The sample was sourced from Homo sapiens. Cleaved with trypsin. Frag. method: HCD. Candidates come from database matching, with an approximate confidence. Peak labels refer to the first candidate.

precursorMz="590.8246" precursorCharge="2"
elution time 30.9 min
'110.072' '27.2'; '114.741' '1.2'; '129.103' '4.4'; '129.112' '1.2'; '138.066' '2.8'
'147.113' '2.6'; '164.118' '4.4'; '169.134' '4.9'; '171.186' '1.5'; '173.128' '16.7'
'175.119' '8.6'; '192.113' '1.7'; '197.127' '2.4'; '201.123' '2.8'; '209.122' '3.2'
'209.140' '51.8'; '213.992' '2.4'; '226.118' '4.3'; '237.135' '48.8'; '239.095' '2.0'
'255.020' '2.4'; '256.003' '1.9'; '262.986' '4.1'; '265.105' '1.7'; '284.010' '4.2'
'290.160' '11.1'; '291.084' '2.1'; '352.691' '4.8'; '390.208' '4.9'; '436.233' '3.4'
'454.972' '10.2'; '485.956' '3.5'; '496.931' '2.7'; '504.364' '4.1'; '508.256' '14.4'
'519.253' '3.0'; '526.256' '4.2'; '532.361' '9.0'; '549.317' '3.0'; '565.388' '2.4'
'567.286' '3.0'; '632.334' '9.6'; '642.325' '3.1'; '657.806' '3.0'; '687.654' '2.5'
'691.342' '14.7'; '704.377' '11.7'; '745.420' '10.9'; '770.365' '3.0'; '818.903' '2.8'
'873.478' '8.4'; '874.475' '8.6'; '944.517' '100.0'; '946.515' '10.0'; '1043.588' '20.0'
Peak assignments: y1 +R at 175.119 | y3 +SQ at 390.208 | y4 +E at 519.253 | y5 +L at 632.334 | y6 +I at 745.420 | y7 +Q at 873.478 | y8 +A at 944.517 | y9 +V at 1043.588 | b2 +HV at 237.135 | b4 +AQ at 436.233 | b5 +I at 549.317 | b3-H2O at 290.160 | a2 at 209.140 | immonium H at 110.072 | immonium R at 129.112 | y7 isotope at 874.475
Possible identities:
1. HVAQILESQR, 0.99
Modifications: none; Monoisotopic mass: 1179.6360 Da; Matched intensity: 64%; Bond coverage: 8 of 9; Taxon: Homo sapiens; Measured neutral mass: 1179.635 Da